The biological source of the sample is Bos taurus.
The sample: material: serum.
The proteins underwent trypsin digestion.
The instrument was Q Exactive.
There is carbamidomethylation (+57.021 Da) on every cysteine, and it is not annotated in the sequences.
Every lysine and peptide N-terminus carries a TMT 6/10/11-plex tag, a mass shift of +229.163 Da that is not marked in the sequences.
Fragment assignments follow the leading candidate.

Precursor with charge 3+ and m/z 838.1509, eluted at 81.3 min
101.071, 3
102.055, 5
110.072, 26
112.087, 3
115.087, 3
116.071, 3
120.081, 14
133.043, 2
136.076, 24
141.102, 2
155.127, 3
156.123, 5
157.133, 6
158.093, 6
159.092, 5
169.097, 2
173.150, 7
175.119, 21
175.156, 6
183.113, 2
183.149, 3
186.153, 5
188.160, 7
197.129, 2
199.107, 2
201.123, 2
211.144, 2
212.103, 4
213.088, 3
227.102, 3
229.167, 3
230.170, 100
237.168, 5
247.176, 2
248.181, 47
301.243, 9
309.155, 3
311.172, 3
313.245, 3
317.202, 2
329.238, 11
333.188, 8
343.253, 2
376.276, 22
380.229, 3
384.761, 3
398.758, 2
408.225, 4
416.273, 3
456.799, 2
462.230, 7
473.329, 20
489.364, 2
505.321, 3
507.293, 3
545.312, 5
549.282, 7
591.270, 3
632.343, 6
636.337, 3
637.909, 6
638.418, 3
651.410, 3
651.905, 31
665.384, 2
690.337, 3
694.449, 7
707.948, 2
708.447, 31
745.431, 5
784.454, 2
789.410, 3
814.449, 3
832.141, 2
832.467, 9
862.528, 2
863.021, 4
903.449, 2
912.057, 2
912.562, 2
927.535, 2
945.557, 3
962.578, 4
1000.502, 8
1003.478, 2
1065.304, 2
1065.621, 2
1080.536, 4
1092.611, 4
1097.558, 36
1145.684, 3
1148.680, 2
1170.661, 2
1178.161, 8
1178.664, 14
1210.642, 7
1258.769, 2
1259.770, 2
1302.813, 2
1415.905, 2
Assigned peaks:
y1 +R	175.119
y3 +SA	333.188
y4 +E	462.230
y5 +E	591.270
y6 +V	690.337
y7 +V	789.410
y8 +N	903.449
y9 +P	1000.502
y10 +P	1097.558
y10^2	549.282
y11 +L	1210.642
y12^2 +K	784.454
y18^2	1092.611
b1 +V	329.238
b2 +S	416.273
b3 +E	545.312
b4 +S	632.343
b5 +L	745.431
b6 +S	832.467
b7 +L	945.557
b8 +K	1302.813
b8^2	651.905
b9 +L	1415.905
b9^2	708.447
b12^2 +PPN	862.528
b13^2 +V	912.057
y1-NH3	158.093
y10-NH3	1080.536
b6-H2O	814.449
b7-H2O	927.535
a1	301.243
p-H2O^3	832.141
internal PPN	309.155
internal PNV	311.172
internal PPNV	408.225
internal PPNVV	507.293
internal PPNVVE	636.337
imm. E	102.055
imm. R-NH3	112.087
cleaved tag	230.170
b13^2 13C	912.562
Suggested sequence: VSESLSLKLPPNVVEESAR, very strong
Modified residues: only the fixed ones | Mass error: -0.2 ppm | Backbone bonds with an ion: 17 of 18 | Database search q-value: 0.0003 | Taxon: Bos taurus | Order taken from the database: S17-A18